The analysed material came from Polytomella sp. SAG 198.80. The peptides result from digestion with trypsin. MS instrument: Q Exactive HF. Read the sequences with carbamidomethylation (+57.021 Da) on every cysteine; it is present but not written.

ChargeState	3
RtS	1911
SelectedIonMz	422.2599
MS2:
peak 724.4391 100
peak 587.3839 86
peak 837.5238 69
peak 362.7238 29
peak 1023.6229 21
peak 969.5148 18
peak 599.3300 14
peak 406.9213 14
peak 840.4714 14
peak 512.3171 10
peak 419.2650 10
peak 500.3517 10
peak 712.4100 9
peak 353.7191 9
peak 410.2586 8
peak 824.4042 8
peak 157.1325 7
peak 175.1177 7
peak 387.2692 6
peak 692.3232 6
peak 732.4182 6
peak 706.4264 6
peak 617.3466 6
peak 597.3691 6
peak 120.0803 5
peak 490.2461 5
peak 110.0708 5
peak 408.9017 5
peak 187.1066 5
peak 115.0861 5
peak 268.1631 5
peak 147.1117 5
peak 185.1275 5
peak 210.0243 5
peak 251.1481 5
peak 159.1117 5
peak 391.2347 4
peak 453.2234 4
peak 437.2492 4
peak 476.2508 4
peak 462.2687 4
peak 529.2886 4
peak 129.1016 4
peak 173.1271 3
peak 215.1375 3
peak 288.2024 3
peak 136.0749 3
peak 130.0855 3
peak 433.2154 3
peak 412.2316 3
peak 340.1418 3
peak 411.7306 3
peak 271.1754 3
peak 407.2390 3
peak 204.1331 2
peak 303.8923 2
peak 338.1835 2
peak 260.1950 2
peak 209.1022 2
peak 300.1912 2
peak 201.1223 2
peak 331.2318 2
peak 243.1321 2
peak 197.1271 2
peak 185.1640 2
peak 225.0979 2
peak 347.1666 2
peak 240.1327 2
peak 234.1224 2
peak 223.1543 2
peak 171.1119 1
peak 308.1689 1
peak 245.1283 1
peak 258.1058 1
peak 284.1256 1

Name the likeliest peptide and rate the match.
AAVSVLHSLVLR
P(correct): 99%
Other candidates: none close

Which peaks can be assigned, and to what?
110.0708 H immonium, 115.0861 a2, 159.1117 VS-CO internal, 171.1119 AV internal, 173.1271 SL-CO internal, 175.1177 y1, 187.1066 VS internal, 201.1223 SL internal, 223.1543 LH-CO internal, 225.0979 HS internal, 251.1481 LH internal, 271.1754 y2-NH3, 288.2024 y2, 300.1912 SVL internal, 353.7191 y6-H2O²⁺, 362.7238 y6²⁺, 387.2692 y3, 410.2586 y7-H2O²⁺, 419.2650 y7²⁺, 437.2492 SVLH internal, 500.3517 y4, 512.3171 y9²⁺, 587.3839 y5, 597.3691 y11²⁺, 706.4264 y6-H2O, 724.4391 y6, 837.5238 y7, 1023.6229 y9
Probable co-eluting peptide: LALEQLHAMIK (3+), giving 147.1117 y1, 185.1275 b2, 260.1950 y2, 391.2347 y3, 462.2687 y4, 599.3300 y5, 712.4100 y6, 840.4714 y7, 969.5148 y8